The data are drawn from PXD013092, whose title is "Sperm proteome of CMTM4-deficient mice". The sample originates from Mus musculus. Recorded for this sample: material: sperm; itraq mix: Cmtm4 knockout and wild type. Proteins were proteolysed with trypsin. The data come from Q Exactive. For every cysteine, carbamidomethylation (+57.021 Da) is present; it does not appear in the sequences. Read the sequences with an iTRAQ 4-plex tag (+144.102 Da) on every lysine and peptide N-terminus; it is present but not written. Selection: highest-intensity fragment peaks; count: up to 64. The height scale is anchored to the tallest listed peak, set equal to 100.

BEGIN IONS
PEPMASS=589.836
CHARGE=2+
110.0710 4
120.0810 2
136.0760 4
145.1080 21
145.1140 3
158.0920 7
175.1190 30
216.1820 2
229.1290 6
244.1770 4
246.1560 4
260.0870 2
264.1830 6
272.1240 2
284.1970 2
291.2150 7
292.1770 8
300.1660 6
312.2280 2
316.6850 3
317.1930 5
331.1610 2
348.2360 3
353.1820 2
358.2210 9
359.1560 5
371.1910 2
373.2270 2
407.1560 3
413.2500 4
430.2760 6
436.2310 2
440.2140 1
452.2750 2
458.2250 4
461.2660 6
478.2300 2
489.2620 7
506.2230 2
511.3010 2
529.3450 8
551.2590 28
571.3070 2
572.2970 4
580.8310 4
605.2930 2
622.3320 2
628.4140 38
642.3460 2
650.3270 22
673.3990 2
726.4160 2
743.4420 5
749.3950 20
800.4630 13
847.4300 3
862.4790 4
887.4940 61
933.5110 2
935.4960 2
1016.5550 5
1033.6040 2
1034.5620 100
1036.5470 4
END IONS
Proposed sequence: FSGDVVLAAR
Conf.: secure, 99%
Competing matches: none
Matched intensity: 62%
Bond coverage: 9 of 9
Protein: Carbonyl reductase [NADPH] 1 (Cbr1, P48758)
Location: 29-38
Measured neutral mass: 1177.657 Da
Labelled peaks: [(120.0810, "imm(F)"), (145.1080, "cleaved tag"), (158.0920, "y1-NH3"), (175.1190, "y1"), (229.1290, "y2-NH3"), (246.1560, "y2"), (260.0870, "internal SGD"), (264.1830, "a1"), (272.1240, "internal GDV"), (284.1970, "internal VLA"), (292.1770, "b1"), (300.1660, "y3-NH3"), (312.2280, "internal VVL"), (317.1930, "y3"), (359.1560, "internal SGDV"), (371.1910, "internal GDVV"), (413.2500, "y4-NH3"), (430.2760, "y4"), (436.2310, "b3"), (529.3450, "y5"), (551.2590, "b4"), (580.8310, "p-H2O²⁺"), (622.3320, "a5"), (628.4140, "y6"), (650.3270, "b5"), (726.4160, "y7-NH3"), (743.4420, "y7"), (749.3950, "b6"), (800.4630, "y8"), (862.4790, "b7"), (887.4940, "y9"), (933.5110, "b8")]